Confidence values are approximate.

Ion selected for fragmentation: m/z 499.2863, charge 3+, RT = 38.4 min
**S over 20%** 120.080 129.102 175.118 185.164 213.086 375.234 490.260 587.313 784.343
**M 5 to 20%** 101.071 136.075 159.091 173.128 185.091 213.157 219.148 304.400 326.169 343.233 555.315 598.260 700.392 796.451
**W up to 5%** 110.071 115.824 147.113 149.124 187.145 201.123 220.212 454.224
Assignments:
y1 +R 175.118
y3 +VT 375.234
y4 +D 490.260
y5 +P 587.313
y6 +I 700.392
b3 +TKL 343.233
b5 +PD 555.315
b7 +LQ 796.451
internal LPD 326.169
Imm-Q 101.071
First choice: TKLPDLQIPDVTR
Match probability: 99%
Close rivals: none close
PTMs: none | Mass error: -2.4 ppm | From protein: Large ribosomal subunit protein uL11 C-terminal domain-containing protein (PCOR1329_LOCUS31391, A0ABN9SPP0) | Location: 71-83 | Order not shown by the fragments: T1-L3, P4-D5, L6-Q7, V11-T12

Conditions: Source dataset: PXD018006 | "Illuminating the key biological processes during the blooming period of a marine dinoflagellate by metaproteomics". Source species: Prorocentrum donghaiense. Sample conditions: material: cells (field phytoplankton); setting: coastal sea, dinoflagellate bloom area; extract: tryptic peptides, high-pH reversed-phase fraction. The digestion used trypsin. The measurements used Q Exactive HF as the mass spectrometer and HCD for fragmentation.